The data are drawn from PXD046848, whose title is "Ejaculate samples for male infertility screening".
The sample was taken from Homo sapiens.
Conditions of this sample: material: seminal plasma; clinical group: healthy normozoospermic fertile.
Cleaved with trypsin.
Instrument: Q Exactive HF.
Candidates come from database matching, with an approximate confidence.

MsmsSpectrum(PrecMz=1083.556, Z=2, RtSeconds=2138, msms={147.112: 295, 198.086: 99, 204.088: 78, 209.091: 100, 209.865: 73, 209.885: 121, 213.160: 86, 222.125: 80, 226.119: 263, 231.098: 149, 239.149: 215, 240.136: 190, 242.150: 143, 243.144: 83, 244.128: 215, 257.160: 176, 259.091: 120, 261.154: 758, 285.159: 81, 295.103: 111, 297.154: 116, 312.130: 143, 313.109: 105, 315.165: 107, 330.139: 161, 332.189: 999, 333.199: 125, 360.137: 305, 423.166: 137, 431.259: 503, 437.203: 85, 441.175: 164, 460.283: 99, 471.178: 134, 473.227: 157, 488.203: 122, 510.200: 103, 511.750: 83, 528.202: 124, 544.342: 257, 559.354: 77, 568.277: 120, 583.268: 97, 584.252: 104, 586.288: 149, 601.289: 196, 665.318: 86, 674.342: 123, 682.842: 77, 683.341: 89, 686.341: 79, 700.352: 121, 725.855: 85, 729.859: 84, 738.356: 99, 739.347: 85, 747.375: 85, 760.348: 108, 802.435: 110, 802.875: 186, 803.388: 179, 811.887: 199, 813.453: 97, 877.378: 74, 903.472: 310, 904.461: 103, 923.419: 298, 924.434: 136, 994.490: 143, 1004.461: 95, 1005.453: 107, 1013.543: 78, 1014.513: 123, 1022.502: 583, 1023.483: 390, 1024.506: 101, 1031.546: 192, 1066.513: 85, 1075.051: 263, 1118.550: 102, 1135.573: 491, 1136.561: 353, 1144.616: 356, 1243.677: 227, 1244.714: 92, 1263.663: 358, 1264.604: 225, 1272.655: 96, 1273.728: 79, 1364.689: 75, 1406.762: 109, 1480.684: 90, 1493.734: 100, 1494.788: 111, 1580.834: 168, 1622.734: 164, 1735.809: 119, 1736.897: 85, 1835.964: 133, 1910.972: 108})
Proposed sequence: KQGGSQSSYVLQTEELVANK
Match confidence: almost certain
Molecular formula: C92H152N26O34 | Calculated monoisotopic mass: 2165.0964 Da | Matched intensity: 63% | Cleavages seen: 14 of 19
Fragment annotation: 147.112 (y1 +K); 261.154 (y2 +N); 332.189 (y3 +A); 431.259 (y4 +V); 544.342 (y5 +L); 802.435 (y7 +EE); 903.472 (y8 +T); 1031.546 (y9 +Q); 1144.616 (y10 +L); 1243.677 (y11 +V); 1406.762 (y12 +Y); 1580.834 (y14 +SS); 257.160 (b2 +KQ); 586.288 (b6); 760.348 (b8 +SS); 923.419 (b9 +Y); 1022.502 (b10 +V); 511.750 (b10^2); 1135.573 (b11 +L); 1364.689 (b13 +QT); 682.842 (b13^2); 1493.734 (b14 +E); 747.375 (b14^2); 1622.734 (b15 +E); 811.887 (b15^2); 243.144 (y2-H2O); 244.128 (y2-NH3); 315.165 (y3-NH3); 1013.543 (y9-H2O); 1014.513 (y9-NH3); 239.149 (b2-H2O); 240.136 (b2-NH3); 297.154 (b3-NH3); 568.277 (b6-H2O); 1004.461 (b10-H2O); 1005.453 (b10-NH3); 1118.550 (b11-NH3); 674.342 (b13-NH3^2); 738.356 (b14-H2O^2); 802.875 (b15-H2O^2); 803.388 (b15-NH3^2); 994.490 (a10); 1075.051 (p-NH3^2); 213.160 (int. VL); 231.098 (int. TE); 242.150 (int. LQ); 259.091 (int. EE); 330.139 (int. QGGS); 360.137 (int. TEE); 437.203 (int. SSYV); 683.341 (b13^2 iso1)